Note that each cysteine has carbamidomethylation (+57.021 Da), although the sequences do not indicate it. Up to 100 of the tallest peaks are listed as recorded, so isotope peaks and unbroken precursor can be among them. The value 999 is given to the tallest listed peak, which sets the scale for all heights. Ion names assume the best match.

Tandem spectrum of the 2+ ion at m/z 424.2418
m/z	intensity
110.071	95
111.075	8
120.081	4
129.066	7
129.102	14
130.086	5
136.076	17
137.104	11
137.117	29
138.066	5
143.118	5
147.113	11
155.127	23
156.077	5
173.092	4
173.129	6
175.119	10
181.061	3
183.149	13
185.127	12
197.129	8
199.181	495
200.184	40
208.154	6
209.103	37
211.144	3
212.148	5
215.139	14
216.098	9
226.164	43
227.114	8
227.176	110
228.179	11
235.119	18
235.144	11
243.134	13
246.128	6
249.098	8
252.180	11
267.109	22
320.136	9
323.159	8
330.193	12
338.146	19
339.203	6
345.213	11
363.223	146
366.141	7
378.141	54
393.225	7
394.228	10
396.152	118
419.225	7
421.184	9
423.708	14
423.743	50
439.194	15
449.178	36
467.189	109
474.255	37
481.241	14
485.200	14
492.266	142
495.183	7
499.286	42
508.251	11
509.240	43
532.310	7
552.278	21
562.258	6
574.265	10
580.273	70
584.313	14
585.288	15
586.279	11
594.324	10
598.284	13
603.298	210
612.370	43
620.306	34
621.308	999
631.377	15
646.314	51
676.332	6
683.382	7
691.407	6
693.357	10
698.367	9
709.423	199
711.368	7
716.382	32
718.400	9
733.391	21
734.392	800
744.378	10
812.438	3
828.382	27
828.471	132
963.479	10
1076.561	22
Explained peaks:
  155.127 y1
  226.164 y2
  363.223 y3
  492.266 y4
  621.308 y5
  734.392 y6
  227.176 b2
  693.357 b6
  137.117 y1-H2O
  208.154 y2-H2O
  345.213 y3-H2O
  474.255 y4-H2O
  603.298 y5-H2O
  716.382 y6-H2O
  199.181 a2
  209.103 internal-HA
  215.139 internal-LE-CO
  243.134 internal-LE
  249.098 internal-EH-H2O
  267.109 internal-EH
  320.136 internal-EHA-H2O
  338.146 internal-EHA
  378.141 internal-EEH-H2O
  396.152 internal-EEH
  467.189 internal-EEHA
  509.240 internal-LEEH
  110.071 H immonium
  111.075 H immonium isotope
  200.184 a2 isotope
  228.179 b2 isotope
Sequence: LLEEHAK(+8.01), secure
Formula: C31[13C]6H62N8[15N]2O12
Monoisotopic mass: 846.4691 Da
Intensity explained: 74%
Bonds covered: 6 of 6
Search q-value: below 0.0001
Protein's organism: Homo sapiens
Order not shown by the fragments: none

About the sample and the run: Sample from Homo sapiens. Sample conditions: strain: Jurkat T cells with heavy-labelled Raji B cells; material: PD-1-OST affinity-purified complexes from cell lysate; extract: Strep-Tactin affinity purification. Proteolysis: trypsin. Instrument for these spectra: Orbitrap Fusion Lumos. The software merged each recognised isotope cluster into one peak at charge 1.